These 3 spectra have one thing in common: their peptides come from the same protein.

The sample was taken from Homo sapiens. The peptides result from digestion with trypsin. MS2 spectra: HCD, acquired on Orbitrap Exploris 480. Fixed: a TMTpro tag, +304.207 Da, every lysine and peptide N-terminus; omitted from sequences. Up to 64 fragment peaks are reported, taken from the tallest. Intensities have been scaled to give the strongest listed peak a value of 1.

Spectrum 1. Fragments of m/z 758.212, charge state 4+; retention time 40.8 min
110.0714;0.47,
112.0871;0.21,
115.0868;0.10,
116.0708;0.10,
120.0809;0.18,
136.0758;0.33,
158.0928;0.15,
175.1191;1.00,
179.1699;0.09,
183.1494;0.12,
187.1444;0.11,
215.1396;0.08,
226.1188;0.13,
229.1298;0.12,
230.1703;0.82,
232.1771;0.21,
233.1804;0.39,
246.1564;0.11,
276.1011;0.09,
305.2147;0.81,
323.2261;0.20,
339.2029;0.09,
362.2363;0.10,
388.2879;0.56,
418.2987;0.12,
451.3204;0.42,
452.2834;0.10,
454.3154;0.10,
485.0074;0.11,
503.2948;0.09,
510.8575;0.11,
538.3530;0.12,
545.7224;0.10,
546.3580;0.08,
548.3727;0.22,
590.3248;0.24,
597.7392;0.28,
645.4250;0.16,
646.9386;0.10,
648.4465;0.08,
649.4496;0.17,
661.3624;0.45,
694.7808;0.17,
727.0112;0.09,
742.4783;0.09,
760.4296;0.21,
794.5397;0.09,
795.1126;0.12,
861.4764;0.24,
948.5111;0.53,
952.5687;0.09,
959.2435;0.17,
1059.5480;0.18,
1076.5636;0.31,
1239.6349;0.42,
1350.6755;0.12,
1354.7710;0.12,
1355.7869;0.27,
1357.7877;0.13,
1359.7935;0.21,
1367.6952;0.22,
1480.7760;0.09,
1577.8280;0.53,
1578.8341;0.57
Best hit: GKIIKPLQYQSTVASGTVAR, secure
Assignments:
175.1191  y_1
305.2147  tag ion
1578.8341  y_15 iso1
948.5111  y_10
1577.8280  y_15
661.3624  y_7
1239.6349  y_12
136.0758  imm. Y
1076.5636  y_11
597.7392  b_8+++
590.3248  y_6
861.4764  y_9
1367.6952  y_13
760.4296  y_8
112.0871  imm. R-NH3
1059.5480  y_11-NH3
694.7808  b_10+++
158.0928  y_1-NH3
229.1298  y_2-NH3
1350.6755  y_13-NH3
246.1564  y_2
485.0074  b_5+++
510.8575  b_4++
454.3154  b_3++
362.2363  b_1
727.0112  b_5++
503.2948  y_5
339.2029  internal-PLQ
1480.7760  y_14
794.5397  b_2

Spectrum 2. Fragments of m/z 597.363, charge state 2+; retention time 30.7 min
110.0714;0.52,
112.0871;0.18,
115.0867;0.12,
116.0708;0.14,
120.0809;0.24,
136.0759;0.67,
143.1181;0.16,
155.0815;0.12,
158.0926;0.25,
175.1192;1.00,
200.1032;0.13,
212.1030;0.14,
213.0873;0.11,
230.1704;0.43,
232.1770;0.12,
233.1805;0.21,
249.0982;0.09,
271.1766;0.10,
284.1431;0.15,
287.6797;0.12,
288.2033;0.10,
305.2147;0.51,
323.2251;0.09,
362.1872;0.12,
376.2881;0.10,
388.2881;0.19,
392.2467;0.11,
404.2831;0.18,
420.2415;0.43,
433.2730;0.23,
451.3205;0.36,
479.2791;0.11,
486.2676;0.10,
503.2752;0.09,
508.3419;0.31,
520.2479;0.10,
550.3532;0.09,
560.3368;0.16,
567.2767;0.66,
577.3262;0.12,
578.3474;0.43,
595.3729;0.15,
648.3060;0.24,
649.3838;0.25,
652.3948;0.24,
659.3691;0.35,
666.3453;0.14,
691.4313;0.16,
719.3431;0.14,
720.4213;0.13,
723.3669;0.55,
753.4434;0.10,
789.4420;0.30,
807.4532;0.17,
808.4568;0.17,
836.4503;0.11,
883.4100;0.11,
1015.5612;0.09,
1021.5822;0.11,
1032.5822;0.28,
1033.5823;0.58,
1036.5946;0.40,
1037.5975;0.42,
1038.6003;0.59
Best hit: SSVINTLR, secure
Assignments:
175.1192  y_1
305.2147  tag ion
578.3474  b_3
158.0926  y_1-NH3
112.0871  imm. R-NH3
691.4313  b_4
560.3368  b_3-H2O
479.2791  b_2
392.2467  b_1
288.2033  y_2
486.2676  y_4-NH3
271.1766  y_2-NH3
550.3532  a_3

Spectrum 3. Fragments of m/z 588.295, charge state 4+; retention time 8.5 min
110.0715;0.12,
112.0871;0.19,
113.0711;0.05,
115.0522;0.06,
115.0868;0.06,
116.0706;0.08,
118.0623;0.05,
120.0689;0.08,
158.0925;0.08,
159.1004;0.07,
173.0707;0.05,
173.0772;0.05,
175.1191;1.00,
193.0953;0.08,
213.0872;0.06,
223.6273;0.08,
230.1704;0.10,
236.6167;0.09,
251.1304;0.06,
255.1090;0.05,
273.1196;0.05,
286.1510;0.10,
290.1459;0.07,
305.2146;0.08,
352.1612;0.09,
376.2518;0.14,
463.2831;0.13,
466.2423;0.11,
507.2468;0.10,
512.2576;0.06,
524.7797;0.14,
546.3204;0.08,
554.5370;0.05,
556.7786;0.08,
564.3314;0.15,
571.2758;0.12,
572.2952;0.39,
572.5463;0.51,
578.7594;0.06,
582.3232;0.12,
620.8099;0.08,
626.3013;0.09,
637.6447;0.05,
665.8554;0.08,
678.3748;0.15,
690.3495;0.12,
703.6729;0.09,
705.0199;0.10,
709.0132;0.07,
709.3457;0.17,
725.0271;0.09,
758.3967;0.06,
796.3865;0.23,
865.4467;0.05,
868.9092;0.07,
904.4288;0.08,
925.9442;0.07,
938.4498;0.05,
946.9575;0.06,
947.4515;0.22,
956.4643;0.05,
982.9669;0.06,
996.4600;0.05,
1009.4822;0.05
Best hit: ASTNPDRVQGAGGQNM(+15.99)RDR, secure
Assignments:
175.1191  y_1
572.5463  p-CH4SO++++ iso1
572.2952  p-CH4SO++++
112.0871  imm. R-NH3
678.3748  b_4
564.3314  b_3
376.2518  b_1
463.2831  b_2
546.3204  b_3-H2O
305.2146  tag ion
223.6273  y_3++
158.0925  y_1-NH3
665.8554  b_10++
290.1459  y_2
758.3967  b_13++
956.4643  y_9-CH4SO
273.1196  y_2-NH3

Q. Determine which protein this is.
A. Nucleolar GTP-binding protein 2 (GNL2, Q13823).

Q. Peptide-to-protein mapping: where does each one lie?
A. ASTNPDRVQGAGGQNMRDR (17-35), GKIIKPLQYQSTVASGTVAR (54-73), SSVINTLR (324-331).

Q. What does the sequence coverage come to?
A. Coverage = 47/731 residues = 6%.